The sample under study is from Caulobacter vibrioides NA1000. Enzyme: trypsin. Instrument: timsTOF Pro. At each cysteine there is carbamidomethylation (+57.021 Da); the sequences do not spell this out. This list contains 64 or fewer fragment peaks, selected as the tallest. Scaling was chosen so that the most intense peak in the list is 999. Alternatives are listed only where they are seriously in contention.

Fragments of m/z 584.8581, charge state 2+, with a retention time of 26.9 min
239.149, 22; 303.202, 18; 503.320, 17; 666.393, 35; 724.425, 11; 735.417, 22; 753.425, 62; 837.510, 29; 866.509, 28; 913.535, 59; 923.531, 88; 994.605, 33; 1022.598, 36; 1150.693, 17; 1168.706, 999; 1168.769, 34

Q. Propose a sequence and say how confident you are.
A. VRPLAESIGVK (prob. 0.99)

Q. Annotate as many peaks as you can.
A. 303.202: y3, 503.320: y5, 913.535: y9, 666.393: b6, 753.425: b7, 866.509: b8, 923.531: b9, 1022.598: b10, 239.149: b2-NH3, 735.417: b7-H2O, 994.605: a10, 1168.706: precursor